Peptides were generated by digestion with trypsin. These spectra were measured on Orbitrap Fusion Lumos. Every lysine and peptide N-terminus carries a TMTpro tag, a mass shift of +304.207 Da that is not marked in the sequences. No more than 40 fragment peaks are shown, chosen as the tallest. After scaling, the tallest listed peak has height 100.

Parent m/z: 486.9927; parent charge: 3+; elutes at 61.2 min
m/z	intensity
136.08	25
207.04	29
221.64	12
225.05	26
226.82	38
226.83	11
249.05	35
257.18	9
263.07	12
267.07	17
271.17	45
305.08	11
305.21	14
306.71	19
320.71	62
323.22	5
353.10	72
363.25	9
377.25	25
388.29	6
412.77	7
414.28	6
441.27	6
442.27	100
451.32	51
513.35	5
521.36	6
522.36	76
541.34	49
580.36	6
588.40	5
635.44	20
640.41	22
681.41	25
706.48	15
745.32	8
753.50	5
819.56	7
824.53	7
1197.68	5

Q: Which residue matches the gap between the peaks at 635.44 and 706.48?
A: Spacing 71.04 -> alanine (A), residue mass 71.04.

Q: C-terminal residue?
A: Lysine, written K.

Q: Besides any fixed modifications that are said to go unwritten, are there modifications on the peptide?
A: No, there is none to report.

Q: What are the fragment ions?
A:
b1	442.27
y2	522.36
b3^2	320.71
y1	451.32
b2	541.34
b2^2	271.17
b4^2	377.25
b3	640.41
y3	635.44
y4	706.48
whole tag	305.21
b1^2	221.64
b5	824.53
y5	819.56
b5^2	412.77
a1	414.28
a2	513.35
b4	753.50

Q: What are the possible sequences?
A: HVVLAIAK
Confidence in the match: 0.99

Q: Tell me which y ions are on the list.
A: y1, y2, y3, y4 and y5.

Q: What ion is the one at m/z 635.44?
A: The ion y3 accounts for m/z 635.44: the last 3 residues (IAK), charge 1+.

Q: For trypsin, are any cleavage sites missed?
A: No missed sites.

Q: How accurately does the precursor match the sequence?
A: Compared with the calculated m/z (486.9932), the error amounts to -1.1 ppm.